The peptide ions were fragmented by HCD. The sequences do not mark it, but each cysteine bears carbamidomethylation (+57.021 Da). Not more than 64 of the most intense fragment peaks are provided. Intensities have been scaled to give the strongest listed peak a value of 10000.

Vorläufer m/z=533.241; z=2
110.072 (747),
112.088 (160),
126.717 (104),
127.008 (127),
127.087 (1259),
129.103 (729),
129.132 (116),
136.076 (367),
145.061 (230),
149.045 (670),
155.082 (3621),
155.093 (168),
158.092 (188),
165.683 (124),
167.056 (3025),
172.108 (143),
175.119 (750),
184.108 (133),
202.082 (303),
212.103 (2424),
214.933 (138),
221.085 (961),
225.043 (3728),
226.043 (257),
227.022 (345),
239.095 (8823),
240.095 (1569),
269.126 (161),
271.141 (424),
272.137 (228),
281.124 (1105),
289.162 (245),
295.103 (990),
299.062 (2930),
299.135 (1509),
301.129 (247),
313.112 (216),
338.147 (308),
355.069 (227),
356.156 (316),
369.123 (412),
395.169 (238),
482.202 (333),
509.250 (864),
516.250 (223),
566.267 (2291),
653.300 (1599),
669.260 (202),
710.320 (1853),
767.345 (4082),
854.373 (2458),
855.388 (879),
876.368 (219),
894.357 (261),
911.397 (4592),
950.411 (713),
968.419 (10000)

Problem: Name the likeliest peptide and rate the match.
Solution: PGGSGGSGGYGGR
Probability correct: 99%
Not ruled out: none

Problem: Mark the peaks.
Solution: 175.119: y1; 289.162: y3; 509.250: y5; 566.267: y6; 653.300: y7; 710.320: y8; 767.345: y9; 854.373: y10; 911.397: y11; 968.419: y12; 155.082: b2; 212.103: b3; 299.135: b4; 356.156: b5; 158.092: y1-17; 272.137: y3-17; 950.411: y12-18; 281.124: b4-18; 338.147: b5-18; 395.169: b6-18; 482.202: b7-18; 127.087: a2; 184.108: a3; 271.141: a4; 145.061: GS internal; 202.082: GGS internal; 112.088: R-17 immonium; 136.076: Y immonium

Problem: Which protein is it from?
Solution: Heterogeneous nuclear ribonucleoproteins A2/B1 (HNRNPA2B1, P22626), residues 338 to 350.

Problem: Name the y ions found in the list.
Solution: y1, y3, y5, y6, y7, y8, y9, y10, y11 and y12.

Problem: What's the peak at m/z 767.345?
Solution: m/z 767.345, ion y9, the last 9 residues (GGSGGYGGR), charge 1+.